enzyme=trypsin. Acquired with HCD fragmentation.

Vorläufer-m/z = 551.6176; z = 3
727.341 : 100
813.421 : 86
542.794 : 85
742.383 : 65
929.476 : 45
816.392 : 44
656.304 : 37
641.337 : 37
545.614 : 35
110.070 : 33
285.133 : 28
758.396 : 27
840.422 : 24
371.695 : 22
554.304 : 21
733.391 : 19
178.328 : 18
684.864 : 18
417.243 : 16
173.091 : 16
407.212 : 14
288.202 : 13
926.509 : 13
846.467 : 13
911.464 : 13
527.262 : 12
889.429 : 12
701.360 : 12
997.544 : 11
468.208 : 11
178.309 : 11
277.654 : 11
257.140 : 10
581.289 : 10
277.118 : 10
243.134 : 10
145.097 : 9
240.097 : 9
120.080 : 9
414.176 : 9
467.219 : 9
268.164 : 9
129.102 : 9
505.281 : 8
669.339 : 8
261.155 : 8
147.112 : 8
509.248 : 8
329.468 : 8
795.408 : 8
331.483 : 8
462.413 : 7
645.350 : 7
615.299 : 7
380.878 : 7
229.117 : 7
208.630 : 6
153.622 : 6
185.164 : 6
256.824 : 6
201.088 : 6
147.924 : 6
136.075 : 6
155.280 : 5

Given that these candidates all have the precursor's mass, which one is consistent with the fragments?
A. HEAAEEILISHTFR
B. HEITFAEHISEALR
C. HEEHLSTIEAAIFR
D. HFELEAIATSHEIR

HFELEAIATSHEIR, candidate D.

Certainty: confident
What each peak is:
727.341 b6+
813.421 y7+
742.383 y6+
656.304 b5+
641.337 y5+
545.614 prec-H2O+++
110.070 Imm-H
285.133 b2+
758.396 y13++
840.422 b7+
371.695 y6++
554.304 y4+
684.864 y12++
417.243 y3+
173.091 int(AT)
407.212 y7++
288.202 y2+
926.509 y8+
911.464 b8+
527.262 b4+
997.544 y9+
277.654 y4++
257.140 a2+
277.118 int(FE)
243.134 int(EL)
145.097 int(AT-CO)
120.080 Imm-F
414.176 b3+
509.248 b4-H2O+
795.408 y7-H2O+
201.088 int(EA)